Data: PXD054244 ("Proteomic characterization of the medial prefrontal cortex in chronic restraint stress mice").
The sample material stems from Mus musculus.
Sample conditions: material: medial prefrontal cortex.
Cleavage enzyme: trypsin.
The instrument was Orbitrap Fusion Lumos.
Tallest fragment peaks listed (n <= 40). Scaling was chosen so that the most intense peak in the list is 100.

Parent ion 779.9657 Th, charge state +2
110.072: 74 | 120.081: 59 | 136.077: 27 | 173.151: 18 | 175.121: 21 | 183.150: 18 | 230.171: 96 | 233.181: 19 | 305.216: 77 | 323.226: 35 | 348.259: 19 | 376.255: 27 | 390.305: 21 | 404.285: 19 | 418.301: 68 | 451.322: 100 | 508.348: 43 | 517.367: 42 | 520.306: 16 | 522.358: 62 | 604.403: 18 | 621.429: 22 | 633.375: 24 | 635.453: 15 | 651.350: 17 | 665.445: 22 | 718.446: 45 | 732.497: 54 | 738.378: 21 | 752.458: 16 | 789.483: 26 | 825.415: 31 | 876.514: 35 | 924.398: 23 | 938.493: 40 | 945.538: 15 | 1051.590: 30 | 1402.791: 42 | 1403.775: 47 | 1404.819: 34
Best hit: (+304.21)-ASGMSSLLGK(+304.21) (0.99)
PTMs: a TMTpro tag on the N-terminus and a TMTpro tag on K10 | Elemental formula: C55[13C]14H121N13[15N]4O20S | Calculated mass: 1557.9046 Da | Precursor error: +7.9 ppm | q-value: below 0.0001 | Precursor neutral mass: 1557.917 Da
What each peak is: 451.322 [y1], 508.348 [y2], 621.429 [y3], 376.255 [b1], 520.306 [b3], 651.350 [b4], 738.378 [b5], 825.415 [b6], 938.493 [b7], 1051.590 [b8], 604.403 [y3-17], 348.259 [a1], 305.216 [tag ion]